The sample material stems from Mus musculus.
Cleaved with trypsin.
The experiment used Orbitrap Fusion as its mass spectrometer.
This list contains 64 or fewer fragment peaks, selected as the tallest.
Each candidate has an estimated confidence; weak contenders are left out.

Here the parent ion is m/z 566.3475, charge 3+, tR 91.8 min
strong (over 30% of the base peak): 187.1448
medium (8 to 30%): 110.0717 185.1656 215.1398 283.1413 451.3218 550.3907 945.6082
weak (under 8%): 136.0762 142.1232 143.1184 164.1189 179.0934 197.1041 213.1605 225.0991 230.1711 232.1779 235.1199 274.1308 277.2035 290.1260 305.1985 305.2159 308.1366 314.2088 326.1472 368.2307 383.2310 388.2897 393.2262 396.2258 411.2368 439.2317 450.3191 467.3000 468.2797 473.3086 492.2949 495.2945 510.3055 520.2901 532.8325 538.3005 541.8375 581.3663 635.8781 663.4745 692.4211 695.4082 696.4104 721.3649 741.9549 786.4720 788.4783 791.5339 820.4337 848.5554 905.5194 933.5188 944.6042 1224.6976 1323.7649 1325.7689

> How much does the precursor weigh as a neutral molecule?
1696.021 Da, found by subtracting 1.00728 from the m/z and multiplying the difference by 3.

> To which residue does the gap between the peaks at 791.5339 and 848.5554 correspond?
Gap of 57.0215 observed, consistent with residue mass 57.0215 for glycine (G).

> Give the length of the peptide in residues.
Length: 13 residues.

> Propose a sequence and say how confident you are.
TIVITSHPGQIVK[+304.2071] (99%)

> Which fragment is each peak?
imm H 110.0717
internal-IV-CO 185.1656
a2 187.1448
internal-SH-CO 197.1041
internal-IV 213.1605
b2 215.1398
internal-SH 225.0991
internal-HP 235.1199
internal-PGQ 283.1413
tag ion 305.2159
internal-TSH-H2O 308.1366
b3 314.2088
internal-TSH 326.1472
internal-PGQI 396.2258
internal-ITSH 439.2317
y1 451.3218
y6++ 473.3086
internal-PGQIV 495.2945
y7++ 541.8375
y2 550.3907
y9++ 635.8781
y3 663.4745
y10++ 692.4211
y11++ 741.9549
y4 791.5339
y5 848.5554
y6 945.6082

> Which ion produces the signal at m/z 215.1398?
m/z 215.1398 is labelled b2, which refers to the first 2 residues (TI), charge 1+.

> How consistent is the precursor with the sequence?
With a calculated m/z of 566.3475, the error comes to -0.1 ppm.

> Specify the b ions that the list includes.
b2 and b3.

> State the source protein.
DnaJ homolog subfamily A member 1 (Dnaja1, P63037), residues 284 to 296.